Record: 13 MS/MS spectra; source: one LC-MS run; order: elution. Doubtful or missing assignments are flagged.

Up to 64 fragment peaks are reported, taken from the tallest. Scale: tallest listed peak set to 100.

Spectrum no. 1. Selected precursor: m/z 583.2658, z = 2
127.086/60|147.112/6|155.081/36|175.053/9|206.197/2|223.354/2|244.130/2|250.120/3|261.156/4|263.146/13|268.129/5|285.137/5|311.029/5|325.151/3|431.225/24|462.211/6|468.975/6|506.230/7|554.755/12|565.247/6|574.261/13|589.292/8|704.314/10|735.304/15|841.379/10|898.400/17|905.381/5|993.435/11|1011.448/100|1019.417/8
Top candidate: GPP[+15.9949]GHDGTP[+15.9949]GNK
Reliability: likely, 75%
Annotated peaks: y1 +K = 147.112, y2 +N = 261.156, y4 +P[+15.9949]G = 431.225, y6 +GT = 589.292, y7 +D = 704.314, y8 +H = 841.379, y9 +G = 898.400, y10 +P[+15.9949] = 1011.448, y10++ = 506.230, y11++ +P = 554.755, b2 +GP = 155.081, b3 +P[+15.9949] = 268.129, b4 +G = 325.151, b5 +H = 462.211, b8 +DGT = 735.304, b10 +P[+15.9949]G = 905.381, b11 +N = 1019.417, y2-NH3 = 244.130, y10-H2O = 993.435, b3-H2O = 250.120, a2 = 127.086, precursor-H2O++ = 574.261

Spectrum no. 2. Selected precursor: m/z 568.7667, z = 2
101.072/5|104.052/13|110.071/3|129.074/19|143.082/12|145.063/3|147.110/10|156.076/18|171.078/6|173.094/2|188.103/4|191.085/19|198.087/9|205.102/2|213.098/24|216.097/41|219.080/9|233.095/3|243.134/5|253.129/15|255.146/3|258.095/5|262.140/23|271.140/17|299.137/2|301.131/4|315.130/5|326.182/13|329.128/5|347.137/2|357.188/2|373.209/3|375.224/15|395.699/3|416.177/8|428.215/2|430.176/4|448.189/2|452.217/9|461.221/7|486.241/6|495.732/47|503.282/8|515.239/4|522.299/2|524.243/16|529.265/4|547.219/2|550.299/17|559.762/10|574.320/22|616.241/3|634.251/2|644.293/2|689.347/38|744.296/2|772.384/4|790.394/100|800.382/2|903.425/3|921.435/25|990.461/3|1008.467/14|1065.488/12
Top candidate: AGSMTDAQIDK
Reliability: confident, 99%
Molecular formula: C45H77N13O19S | Monoisotopic mass: 1135.5179 Da | Matched intensity: 72% | Cleavage: one end was not made by the enzyme
Annotated peaks: y1 +K = 147.110, y2 +D = 262.140, y3 +I = 375.224, y4 +Q = 503.282, y5 +A = 574.320, y6 +D = 689.347, y7 +T = 790.394, y7++ = 395.699, y8 +M = 921.435, y8++ = 461.221, y9 +S = 1008.467, y10 +G = 1065.488, b3 +AGS = 216.097, b4 +M = 347.137, b5 +T = 448.189, b7 +DA = 634.251, y7-H2O = 772.384, y8-H2O = 903.425, y8-H2O++ = 452.217, y9-H2O = 990.461, y9-H2O++ = 495.732, y10-H2O++ = 524.243, b3-H2O = 198.087, b4-H2O = 329.128, b5-H2O = 430.176, b7-H2O = 616.241, b8-H2O = 744.296, a2 = 101.072, a3 = 188.103, precursor-H2O++ = 559.762, int. SM-CO = 191.085, int. MT-CO = 205.102, int. SM = 219.080, int. MT = 233.095, int. DAQ = 315.130, int. TDAQ = 416.177, int. DAQI = 428.215, M immonium = 104.052

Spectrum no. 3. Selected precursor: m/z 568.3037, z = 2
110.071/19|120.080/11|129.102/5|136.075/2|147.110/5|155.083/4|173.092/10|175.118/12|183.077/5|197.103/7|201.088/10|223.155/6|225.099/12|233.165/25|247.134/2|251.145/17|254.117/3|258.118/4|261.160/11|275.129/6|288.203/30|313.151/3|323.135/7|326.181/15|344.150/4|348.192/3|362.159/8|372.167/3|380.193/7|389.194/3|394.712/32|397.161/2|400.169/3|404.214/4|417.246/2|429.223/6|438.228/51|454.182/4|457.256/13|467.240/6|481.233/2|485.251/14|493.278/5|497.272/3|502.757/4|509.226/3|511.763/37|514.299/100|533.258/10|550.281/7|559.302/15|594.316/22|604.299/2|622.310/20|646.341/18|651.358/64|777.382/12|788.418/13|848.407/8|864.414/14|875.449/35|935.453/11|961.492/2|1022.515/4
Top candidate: LFSHHPELR
Reliability: confident, 99%
Molecular formula: C52H78N16O13 | Monoisotopic mass: 1134.5934 Da | Matched intensity: 76% | Cleavage: one end was not made by the enzyme
Annotated peaks: y1 +R = 175.118, y2 +L = 288.203, y3 +E = 417.246, y4 +P = 514.299, y5 +H = 651.358, y5++ = 326.181, y6 +H = 788.418, y6++ = 394.712, y7 +S = 875.449, y7++ = 438.228, y8 +F = 1022.515, y8++ = 511.763, b2 +LF = 261.160, b3 +S = 348.192, b4 +H = 485.251, b5 +H = 622.310, b7 +PE = 848.407, b8 +L = 961.492, y4-NH3 = 497.272, y7-H2O++ = 429.223, y8-H2O++ = 502.757, b4-H2O = 467.240, b5-H2O = 604.299, a2 = 233.165, a4 = 457.256, a5 = 594.316, precursor-H2O++ = 559.302, int. SH-CO = 197.103, int. SH = 225.099, int. SHH = 362.159, int. FSH = 372.167, int. FSHH = 509.226, H immonium = 110.071, F immonium = 120.080

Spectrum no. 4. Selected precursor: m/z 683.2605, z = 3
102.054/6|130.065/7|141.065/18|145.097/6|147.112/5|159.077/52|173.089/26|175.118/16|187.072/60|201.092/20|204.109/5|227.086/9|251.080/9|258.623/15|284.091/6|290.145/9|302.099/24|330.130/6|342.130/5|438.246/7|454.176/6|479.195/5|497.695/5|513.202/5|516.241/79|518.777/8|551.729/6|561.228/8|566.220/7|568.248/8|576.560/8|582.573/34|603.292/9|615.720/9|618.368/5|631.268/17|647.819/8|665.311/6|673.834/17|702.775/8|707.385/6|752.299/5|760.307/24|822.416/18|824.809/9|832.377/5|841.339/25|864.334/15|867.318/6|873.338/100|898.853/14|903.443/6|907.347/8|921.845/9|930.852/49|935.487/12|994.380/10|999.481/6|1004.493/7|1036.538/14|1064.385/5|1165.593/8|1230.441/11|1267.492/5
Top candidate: GEDPEDHSWSM[+15.9949]EDPEDR at M+1
Reliability: confident, 99%
Molecular formula: C82H115N23O37S | Monoisotopic mass: 2045.7545 Da | Matched intensity: 65%
Annotated peaks: y1 +R = 175.118, y2 +D = 290.145, y4 +PE = 516.241, y4++ = 258.623, y5 +D = 631.268, y6 +E = 760.307, y7 +M[+15.9949] = 907.347, y7++ = 454.176, y8 +S = 994.380, y8++ = 497.695, y10 +SW = 1267.492, y11++ +H = 702.775, y13++ +ED = 824.809, y14++ +P = 873.338, y15++ +D = 930.852, b2 +GE = 187.072, b3 +D = 302.099, b8 = 867.318, y3-H2O++ = 201.092, y14-CH4SO++ = 841.339, y14-H2O++ = 864.334, y15-CH4SO++ = 898.853, y15-H2O++ = 921.845, b3-H2O = 284.091, a2 = 159.077, int. EDP = 342.130, int. PEDHS = 566.220, int. PEDHSW = 752.299, E immonium = 102.054

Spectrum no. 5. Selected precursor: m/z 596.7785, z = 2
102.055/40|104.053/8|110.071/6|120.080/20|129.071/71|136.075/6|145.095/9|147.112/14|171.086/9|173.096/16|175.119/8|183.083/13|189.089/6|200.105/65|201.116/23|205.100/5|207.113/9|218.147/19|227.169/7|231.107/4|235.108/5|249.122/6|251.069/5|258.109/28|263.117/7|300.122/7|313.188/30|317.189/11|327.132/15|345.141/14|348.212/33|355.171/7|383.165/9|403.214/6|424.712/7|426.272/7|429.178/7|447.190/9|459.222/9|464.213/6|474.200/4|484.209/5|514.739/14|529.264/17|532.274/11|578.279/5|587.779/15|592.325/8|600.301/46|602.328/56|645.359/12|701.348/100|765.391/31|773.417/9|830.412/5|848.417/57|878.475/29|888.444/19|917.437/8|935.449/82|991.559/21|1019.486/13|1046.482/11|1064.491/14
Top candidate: GAESFTAD[-18.0106]DVAK
Reliability: possible, 45%
Could also be: GAESFTADD[-18.0106]VAK - possible, 45%
The peaks do not settle the modification site.
Annotated peaks for the first candidate: y1 +K = 147.112, y2 +A = 218.147, y5 +D[-18.0106]DV = 529.264, y6 +A = 600.301, y7 +T = 701.348, y8 +F = 848.417, y8++ = 424.712, y9 +S = 935.449, y10 +E = 1064.491, b3 +GAE = 258.109, b4 +S = 345.141, y8-H2O = 830.412, y9-H2O = 917.437, y9-H2O++ = 459.222, y10-H2O = 1046.482, b4-H2O = 327.132, b5-H2O = 474.200, precursor-H2O++ = 587.779, int. SF-CO = 207.113, int. SF = 235.108, int. FT = 249.122, E immonium = 102.055, F immonium = 120.080

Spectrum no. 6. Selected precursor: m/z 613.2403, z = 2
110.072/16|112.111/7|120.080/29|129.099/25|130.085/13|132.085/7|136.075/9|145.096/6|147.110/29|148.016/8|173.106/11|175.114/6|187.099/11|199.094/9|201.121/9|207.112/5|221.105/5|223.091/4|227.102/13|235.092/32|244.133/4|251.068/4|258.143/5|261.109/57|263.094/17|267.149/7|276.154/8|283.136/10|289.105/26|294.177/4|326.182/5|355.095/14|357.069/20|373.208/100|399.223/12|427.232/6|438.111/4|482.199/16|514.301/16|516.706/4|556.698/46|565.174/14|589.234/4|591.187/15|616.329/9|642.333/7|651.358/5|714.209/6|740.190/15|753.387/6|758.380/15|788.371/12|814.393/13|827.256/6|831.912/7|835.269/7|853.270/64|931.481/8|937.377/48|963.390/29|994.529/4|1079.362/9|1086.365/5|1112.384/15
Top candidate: unidentified

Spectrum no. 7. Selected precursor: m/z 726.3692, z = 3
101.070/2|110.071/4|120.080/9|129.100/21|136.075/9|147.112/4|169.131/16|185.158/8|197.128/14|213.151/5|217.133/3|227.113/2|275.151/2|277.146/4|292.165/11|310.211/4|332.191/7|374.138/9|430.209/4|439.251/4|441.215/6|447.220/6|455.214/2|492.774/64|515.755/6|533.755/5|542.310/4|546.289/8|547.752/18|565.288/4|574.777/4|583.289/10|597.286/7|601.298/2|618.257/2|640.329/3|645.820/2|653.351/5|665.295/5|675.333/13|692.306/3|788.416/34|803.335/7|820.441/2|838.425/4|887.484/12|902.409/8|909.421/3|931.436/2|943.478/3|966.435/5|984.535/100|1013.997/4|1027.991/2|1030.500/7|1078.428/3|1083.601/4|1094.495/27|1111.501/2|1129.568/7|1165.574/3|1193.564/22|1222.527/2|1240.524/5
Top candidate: YKPEM[+15.9949]PFGQVPVLEVDGQK
Reliability: possible, 60%
Could also be: YKP[+15.9949]EMPFGQVPVLEVDGQK - unlikely, 15%
The peaks do not settle the modification site.
Annotated peaks for the first candidate: y1 +K = 147.112, y3 +GQ = 332.191, y4 +D = 447.220, y5 +V = 546.289, y6 +E = 675.333, y7 +L = 788.416, y8 +V = 887.484, y9 +P = 984.535, y9++ = 492.774, y10 +V = 1083.601, y10++ = 542.310, y17++ = 943.478, b2 +YK = 292.165, b5 +PEM[+15.9949] = 665.295, b7 +PF = 909.421, b7++ = 455.214, b8 +G = 966.435, b9 +Q = 1094.495, b9++ = 547.752, b10 +V = 1193.564, b10++ = 597.286, b11++ +P = 645.820, b5-CH4SO = 601.298, b9-CH4SO = 1030.500, b10-CH4SO = 1129.568, a10 = 1165.574, int. VP = 197.128, int. PVL = 310.211, int. PEM[+15.9949] = 374.138, int. PFGQ = 430.209, int. PEM[+15.9949]PF = 618.257, int. PVLEVD = 653.351, Q immonium = 101.070, F immonium = 120.080, Y immonium = 136.075

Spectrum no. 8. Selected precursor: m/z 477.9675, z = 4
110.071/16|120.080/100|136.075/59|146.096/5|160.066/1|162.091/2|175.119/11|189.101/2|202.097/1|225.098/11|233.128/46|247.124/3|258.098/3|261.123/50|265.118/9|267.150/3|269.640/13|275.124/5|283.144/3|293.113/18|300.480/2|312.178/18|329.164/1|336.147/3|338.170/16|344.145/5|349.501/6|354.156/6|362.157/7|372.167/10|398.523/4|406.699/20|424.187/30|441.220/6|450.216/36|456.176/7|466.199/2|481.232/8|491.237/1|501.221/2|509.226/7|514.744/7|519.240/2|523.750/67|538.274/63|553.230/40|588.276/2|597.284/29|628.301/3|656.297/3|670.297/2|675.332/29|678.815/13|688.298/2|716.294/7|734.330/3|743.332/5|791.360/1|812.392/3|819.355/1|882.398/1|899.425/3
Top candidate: [+26.0157]-SFYEYFFSHHPEHR
Reliability: probable, 90%
Monoisotopic mass: 1907.8380 Da | Matched intensity: 94%
Annotated peaks: y1 +R = 175.119, y2 +H = 312.178, y3 +E = 441.220, y4 +P = 538.274, y4++ = 269.640, y5 +H = 675.332, y5++ = 338.170, y6 +H = 812.392, y6++ = 406.699, y7 +S = 899.425, y7++ = 450.216, y7+++ = 300.480, y8++ +F = 523.750, y8+++ = 349.501, y9++ +F = 597.284, y9+++ = 398.523, y10++ +Y = 678.815, y11++ +E = 743.332, b2 +[+26.0157]-SF = 261.123, b3 +Y = 424.187, b4 +E = 553.230, b5 +Y = 716.294, y5-H2O++ = 329.164, y7-NH3 = 882.398, y8-H2O++ = 514.744, y9-H2O++ = 588.276, y10-NH3++ = 670.297, y11-H2O++ = 734.330, a2 = 233.128, a5 = 688.298, int. SH = 225.098, int. YE-CO = 265.118, int. HH = 275.124, int. YE = 293.113, int. SHH-H2O = 344.145, int. FSH-H2O = 354.156, int. SHH = 362.157, int. FSH = 372.167, int. YEY = 456.176, int. HHPE = 501.221, int. FSHH = 509.226, H immonium = 110.071, F immonium = 120.080, Y immonium = 136.075

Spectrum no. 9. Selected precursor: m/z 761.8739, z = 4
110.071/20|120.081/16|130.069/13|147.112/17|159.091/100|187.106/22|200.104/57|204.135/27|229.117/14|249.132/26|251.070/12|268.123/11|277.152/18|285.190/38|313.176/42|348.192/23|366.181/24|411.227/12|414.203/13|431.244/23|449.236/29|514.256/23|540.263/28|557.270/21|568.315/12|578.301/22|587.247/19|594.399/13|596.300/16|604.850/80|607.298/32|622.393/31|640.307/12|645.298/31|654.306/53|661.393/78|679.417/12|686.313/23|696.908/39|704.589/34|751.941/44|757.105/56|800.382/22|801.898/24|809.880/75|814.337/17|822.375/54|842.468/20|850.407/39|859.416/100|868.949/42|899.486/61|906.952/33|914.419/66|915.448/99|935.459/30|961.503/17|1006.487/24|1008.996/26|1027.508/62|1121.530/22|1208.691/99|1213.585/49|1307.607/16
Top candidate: EVHEGFDKHDIPVDVLWLDIEHTDGK at M+1
Reliability: confident, 99%
Molecular formula: C137H203N35O44 | Monoisotopic mass: 3042.4723 Da | Matched intensity: 43%
Annotated peaks: y1 +K = 147.112, y2 +G = 204.135, y5 +HTD = 557.270, y6 +E = 686.313, y8 +DI = 914.419, y9 +L = 1027.508, y9++ = 514.256, y10 +W = 1213.585, y10++ = 607.298, y15++ = 868.949, b2 +EV = 229.117, b3 +H = 366.181, b7 = 814.337, b11 = 1307.607, b11++ = 654.306, b14++ +PVD = 809.880, b15++ +V = 859.416, b17++ +LW = 1008.996, y2-NH3 = 187.106, b11-H2O++ = 645.298, b15-H2O++ = 850.407, b16-H2O++ = 906.952, int. PVDV = 411.227, H immonium = 110.071, F immonium = 120.081, W immonium = 159.091

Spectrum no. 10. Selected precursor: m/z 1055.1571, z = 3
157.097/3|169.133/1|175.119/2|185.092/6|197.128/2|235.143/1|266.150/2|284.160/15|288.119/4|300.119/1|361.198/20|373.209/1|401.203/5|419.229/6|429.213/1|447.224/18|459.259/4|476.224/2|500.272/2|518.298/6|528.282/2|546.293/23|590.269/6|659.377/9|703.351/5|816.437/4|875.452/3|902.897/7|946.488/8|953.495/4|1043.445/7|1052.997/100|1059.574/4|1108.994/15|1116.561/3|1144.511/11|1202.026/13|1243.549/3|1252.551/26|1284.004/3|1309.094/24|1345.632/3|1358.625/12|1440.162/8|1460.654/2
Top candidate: SPVYVITDALPSDGSEADNDYHLINDWR at M+1
Reliability: confident, 99%
Molecular formula: C139H204N36O49 | Monoisotopic mass: 3161.4578 Da | Matched intensity: 74%
Annotated peaks: y1 +R = 175.119, y2 +W = 361.198, y3 +D = 476.224, y4 +N = 590.269, y5 +I = 703.351, y6 +L = 816.437, y7 +H = 953.495, y8 +Y = 1116.561, y10 +ND = 1345.632, y11 +D = 1460.654, y15++ = 902.897, y19++ = 1108.994, y20++ +A = 1144.511, y21++ +D = 1202.026, y22++ +T = 1252.551, y23++ +I = 1309.094, y24++ +V = 1358.625, y25++ +Y = 1440.162, b2 +SP = 185.092, b3 +V = 284.160, b4 +Y = 447.224, b5 +V = 546.293, b6 +I = 659.377, b8 +TD = 875.452, b9 +A = 946.488, b10 +L = 1059.574, y18-H2O++ = 1043.445, y22-H2O++ = 1243.549, b3-H2O = 266.150, b4-H2O = 429.213, b5-H2O = 528.282, a2 = 157.097, a4 = 419.229, a5 = 518.298, int. PV-CO = 169.133, int. PV = 197.128, int. TDA = 288.119, int. PSD = 300.119, int. ITDA = 401.203, int. PVYV = 459.259

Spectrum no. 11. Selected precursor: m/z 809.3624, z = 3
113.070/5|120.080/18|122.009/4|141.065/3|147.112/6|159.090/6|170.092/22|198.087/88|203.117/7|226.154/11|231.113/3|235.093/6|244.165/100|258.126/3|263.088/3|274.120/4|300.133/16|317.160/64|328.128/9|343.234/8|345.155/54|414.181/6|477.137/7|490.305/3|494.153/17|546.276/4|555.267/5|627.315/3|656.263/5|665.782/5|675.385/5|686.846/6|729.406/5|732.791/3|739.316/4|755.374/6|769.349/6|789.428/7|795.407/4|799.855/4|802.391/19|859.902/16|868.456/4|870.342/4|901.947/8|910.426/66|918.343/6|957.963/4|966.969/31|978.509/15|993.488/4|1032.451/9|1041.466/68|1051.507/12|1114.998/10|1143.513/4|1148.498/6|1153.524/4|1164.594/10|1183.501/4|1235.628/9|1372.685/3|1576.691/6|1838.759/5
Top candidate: [+26.0157]-NGFC[+45.9877]ITDGSSHALC[+45.9877]LNGQFVPK
Reliability: probable, 90%
Monoisotopic mass: 2425.0687 Da | Matched intensity: 79%
Annotated peaks: y1 +K = 147.112, y2 +P = 244.165, y3 +V = 343.234, y4 +F = 490.305, y6 +GQ = 675.385, y7 +N = 789.428, y9 +C[+45.9877]L = 1051.507, y10 +L = 1164.594, y11 +A = 1235.628, y12 +H = 1372.685, y12++ = 686.846, y15++ +GSS = 802.391, y16++ +D = 859.902, y17++ +T = 910.426, y18++ +I = 966.969, y19++ +C[+45.9877] = 1041.466, y20++ +F = 1114.998, y21++ +G = 1143.513, b1 +[+26.0157]-N = 141.065, b2 +G = 198.087, b3 +F = 345.155, b4 +C[+45.9877] = 494.153, y2-H2O = 226.154, y18-H2O++ = 957.963, b3-NH3 = 328.128, a1 = 113.070, a2 = 170.092, a3 = 317.160, int. C[+45.9877]I-CO = 235.093, int. C[+45.9877]I = 263.088, F immonium = 120.080

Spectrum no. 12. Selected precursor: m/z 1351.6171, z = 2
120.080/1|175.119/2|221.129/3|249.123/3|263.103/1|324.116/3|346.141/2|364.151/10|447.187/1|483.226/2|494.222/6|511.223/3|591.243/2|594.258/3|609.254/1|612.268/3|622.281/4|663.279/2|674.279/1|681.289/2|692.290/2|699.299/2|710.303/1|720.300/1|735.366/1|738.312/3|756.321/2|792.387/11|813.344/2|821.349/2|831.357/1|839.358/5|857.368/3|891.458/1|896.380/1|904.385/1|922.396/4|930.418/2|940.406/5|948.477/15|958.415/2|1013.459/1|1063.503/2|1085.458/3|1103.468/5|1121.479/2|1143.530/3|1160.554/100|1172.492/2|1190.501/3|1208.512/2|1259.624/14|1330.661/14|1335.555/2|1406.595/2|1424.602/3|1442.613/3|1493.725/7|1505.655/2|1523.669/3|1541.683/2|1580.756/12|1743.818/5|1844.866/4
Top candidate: TFDFTSGTTYSYAVPDGVGLQGIC[+45.9877]R at M+1
Reliability: confident, 99%
Molecular formula: C119H177N29O39S2 | Monoisotopic mass: 2700.2200 Da | Matched intensity: 89%
Annotated peaks: y1 +R = 175.119, y2 +C[+45.9877] = 324.116, y4 +GI = 494.222, y5 +Q = 622.281, y6 +L = 735.366, y7 +G = 792.387, y8 +V = 891.458, y9 +G = 948.477, y10 +D = 1063.503, y11 +P = 1160.554, y12 +V = 1259.624, y13 +A = 1330.661, y14 +Y = 1493.725, y15 +S = 1580.756, y16 +Y = 1743.818, y17 +T = 1844.866, b2 +TF = 249.123, b3 +D = 364.151, b4 +F = 511.223, b5 +T = 612.268, b6 +S = 699.299, b7 +G = 756.321, b8 +T = 857.368, b9 +T = 958.415, b10 +Y = 1121.479, b11 +S = 1208.512, b13 +YA = 1442.613, b14 +V = 1541.683, y11-NH3 = 1143.530, b3-H2O = 346.141, b5-H2O = 594.258, b6-H2O = 681.289, b7-H2O = 738.312, b8-H2O = 839.358, b9-H2O = 940.406, b10-H2O = 1103.468, b11-H2O = 1190.501, b13-H2O = 1424.602, b14-H2O = 1523.669, a2 = 221.129, a4 = 483.226, a9 = 930.418, int. FD = 263.103, F immonium = 120.080

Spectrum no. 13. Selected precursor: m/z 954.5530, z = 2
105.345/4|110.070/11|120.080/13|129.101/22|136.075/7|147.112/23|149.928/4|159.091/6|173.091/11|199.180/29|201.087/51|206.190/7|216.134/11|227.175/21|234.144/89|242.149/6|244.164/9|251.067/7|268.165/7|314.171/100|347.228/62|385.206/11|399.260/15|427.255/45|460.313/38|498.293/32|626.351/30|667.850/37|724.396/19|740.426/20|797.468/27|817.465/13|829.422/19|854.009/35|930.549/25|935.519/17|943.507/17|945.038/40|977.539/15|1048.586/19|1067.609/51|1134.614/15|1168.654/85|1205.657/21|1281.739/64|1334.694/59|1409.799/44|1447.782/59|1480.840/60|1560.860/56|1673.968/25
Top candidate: AELLAQLTHLDEILLSK at M+1
Reliability: probable, 90%
Molecular formula: C86H147N21O27 | Monoisotopic mass: 1906.0775 Da | Matched intensity: 86%
Annotated peaks: y1 +K = 147.112, y2 +S = 234.144, y3 +L = 347.228, y4 +L = 460.313, y7 +DEI = 817.465, y8 +L = 930.549, y9 +H = 1067.609, y10 +T = 1168.654, y11 +L = 1281.739, y12 +Q = 1409.799, y13 +A = 1480.840, y14++ +L = 797.468, y15++ +L = 854.009, b2 +AE = 201.087, b3 +L = 314.171, b4 +L = 427.255, b5 +A = 498.293, b6 +Q = 626.351, b9 +LTH = 977.539, b11 +LD = 1205.657, b12 +E = 1334.694, b12++ = 667.850, b13 +I = 1447.782, b13++ = 724.396, b14 +L = 1560.860, y1-H2O = 129.101, y2-H2O = 216.134, a2 = 173.091, a4 = 399.260, precursor-H2O++ = 945.038, int. LL-CO = 199.180, int. LL = 227.175, int. QL = 242.149, H immonium = 110.070

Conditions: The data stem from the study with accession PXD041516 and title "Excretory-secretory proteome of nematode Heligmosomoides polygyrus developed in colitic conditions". The biological source of the sample is Heligmosomoides polygyrus bakeri. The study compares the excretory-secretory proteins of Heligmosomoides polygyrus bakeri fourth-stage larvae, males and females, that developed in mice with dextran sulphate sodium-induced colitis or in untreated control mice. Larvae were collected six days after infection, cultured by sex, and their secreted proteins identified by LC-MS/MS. Sample details: material: excretory-secretory products; time: L4 stage (6 days post infection). Peptides were generated by digestion with trypsin. Instrument used: LTQ Orbitrap Elite.